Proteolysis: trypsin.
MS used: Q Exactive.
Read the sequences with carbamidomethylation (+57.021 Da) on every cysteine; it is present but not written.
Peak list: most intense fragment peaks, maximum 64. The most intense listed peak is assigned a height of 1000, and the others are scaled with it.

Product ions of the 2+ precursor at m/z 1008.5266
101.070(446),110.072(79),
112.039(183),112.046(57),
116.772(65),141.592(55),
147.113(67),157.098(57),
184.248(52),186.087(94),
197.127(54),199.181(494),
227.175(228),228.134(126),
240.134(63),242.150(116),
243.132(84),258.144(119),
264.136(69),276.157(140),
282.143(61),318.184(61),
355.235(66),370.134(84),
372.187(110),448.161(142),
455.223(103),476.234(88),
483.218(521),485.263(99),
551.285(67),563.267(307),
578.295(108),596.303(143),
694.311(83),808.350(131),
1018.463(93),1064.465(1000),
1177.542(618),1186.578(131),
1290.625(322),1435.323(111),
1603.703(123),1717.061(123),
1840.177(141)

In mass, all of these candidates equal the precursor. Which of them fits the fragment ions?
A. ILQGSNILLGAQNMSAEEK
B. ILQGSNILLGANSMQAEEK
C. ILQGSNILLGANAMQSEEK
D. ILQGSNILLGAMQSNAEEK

A - ILQGSNILLGAQNMSAEEK. The b and y ion matches total 11 for A, 8 for B, 7 for C and 8 for D.

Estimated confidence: 99%
Identified fragments:
- 1064.465: y(10)
- 1177.542: y(11)
- 199.181: a(2)
- 101.070: imm. Q
- 1290.625: y(12)
- 563.267: y(5)
- 227.175: b(2)
- 596.303: b(6)-NH3
- 276.157: y(2)
- 808.350: y(7)
- 228.134: internal NI
- 258.144: y(2)-H2O
- 242.150: internal LQ
- 372.187: internal GSNI
- 186.087: internal QG
- 476.234: y(4)
- 694.311: y(6)
- 147.113: y(1)
- 355.235: b(3)